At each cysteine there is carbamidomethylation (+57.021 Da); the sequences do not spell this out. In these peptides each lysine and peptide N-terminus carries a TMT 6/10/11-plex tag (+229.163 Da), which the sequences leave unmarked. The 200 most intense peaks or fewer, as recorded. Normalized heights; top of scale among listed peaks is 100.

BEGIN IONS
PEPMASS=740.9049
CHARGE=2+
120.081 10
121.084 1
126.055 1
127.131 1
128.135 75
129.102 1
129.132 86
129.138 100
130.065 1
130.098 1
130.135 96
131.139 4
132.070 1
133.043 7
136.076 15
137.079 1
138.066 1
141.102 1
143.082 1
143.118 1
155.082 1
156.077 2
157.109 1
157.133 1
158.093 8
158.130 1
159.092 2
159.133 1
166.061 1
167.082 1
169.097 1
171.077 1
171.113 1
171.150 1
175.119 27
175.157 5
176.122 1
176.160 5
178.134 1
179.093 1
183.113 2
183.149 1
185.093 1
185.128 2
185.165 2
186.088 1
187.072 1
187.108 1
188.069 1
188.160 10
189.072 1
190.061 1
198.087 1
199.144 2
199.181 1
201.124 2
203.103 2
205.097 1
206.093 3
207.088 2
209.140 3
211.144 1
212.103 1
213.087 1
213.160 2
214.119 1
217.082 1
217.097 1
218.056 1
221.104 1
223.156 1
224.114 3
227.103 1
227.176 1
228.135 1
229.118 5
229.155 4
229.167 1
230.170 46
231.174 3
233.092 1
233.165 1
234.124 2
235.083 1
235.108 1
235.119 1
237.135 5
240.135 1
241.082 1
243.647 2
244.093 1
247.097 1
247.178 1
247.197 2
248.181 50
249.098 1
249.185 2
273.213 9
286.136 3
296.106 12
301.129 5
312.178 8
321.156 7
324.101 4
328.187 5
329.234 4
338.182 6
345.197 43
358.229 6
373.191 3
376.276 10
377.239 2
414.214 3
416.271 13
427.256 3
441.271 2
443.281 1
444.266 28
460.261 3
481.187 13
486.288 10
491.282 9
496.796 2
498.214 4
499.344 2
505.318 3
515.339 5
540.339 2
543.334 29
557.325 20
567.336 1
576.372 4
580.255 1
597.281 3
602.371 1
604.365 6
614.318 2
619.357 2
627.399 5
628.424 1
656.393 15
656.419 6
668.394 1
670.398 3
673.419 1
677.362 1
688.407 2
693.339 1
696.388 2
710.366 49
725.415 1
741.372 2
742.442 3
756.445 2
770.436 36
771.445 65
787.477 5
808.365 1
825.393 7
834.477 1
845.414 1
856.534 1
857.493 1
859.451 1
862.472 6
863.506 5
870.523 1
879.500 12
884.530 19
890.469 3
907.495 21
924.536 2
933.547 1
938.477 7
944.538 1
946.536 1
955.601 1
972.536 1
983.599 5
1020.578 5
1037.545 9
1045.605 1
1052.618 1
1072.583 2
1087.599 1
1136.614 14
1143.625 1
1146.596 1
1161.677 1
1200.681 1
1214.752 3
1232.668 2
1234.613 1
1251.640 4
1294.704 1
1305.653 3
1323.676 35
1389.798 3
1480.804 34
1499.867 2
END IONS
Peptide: DVVIDLVCYR
Probability correct: 0.50
Other contenders: DVIVDLVCYR [0.20]; another sequence or form [0.30]
Two adjacent residues could be the other way round.
Observed mass: 1479.795 Da
Peak identities for the leading candidate:
129.138  tag reporter
130.135  tag reporter
129.132  tag reporter
128.135  tag reporter
771.445  b5
710.366  y5
230.170  tag ion
345.197  b1
1480.804  prec
543.334  b3
444.266  b2
175.119  y1
884.530  b6
136.076  Y immonium
1136.614  y9
416.271  a2
481.187  y3-NH3
296.106  int. CY-CO
1037.545  y8
158.093  y1-NH3
938.477  y7
825.393  y6
133.043  C(cam) immonium
321.156  y2-NH3
656.419  b4
338.182  y2
229.118  int. ID
328.187  int. VID
983.599  b7
515.339  a3
324.101  int. CY
498.214  y3
131.139  tag reporter
373.191  int. LVC
427.256  int. VVID
231.174  tag ion isotope
597.281  y4
185.165  int. VI-CO
201.124  int. ID-CO
441.271  int. VIDL
213.160  int. VI
199.144  int. VV
171.150  int. VV-CO
856.534  a6
157.109  y1-H2O
580.255  y4-NH3
628.424  a4
693.339  y5-NH3
127.131  tag reporter
176.122  y1 isotope
137.079  Y immonium isotope
808.365  y6-NH3
955.601  a7
1143.625  b8

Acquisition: The sample: organism: Eulimnogammarus verrucosus; material: whole body; mixed conditions: heat shock (24.6 °C, 24 h), control 6 °C before and after exposition, pooled reference. Proteolysis: trypsin. Tandem mass spectra were obtained on Q Exactive. Charge deconvolution was applied to those fragments whose charge was readable.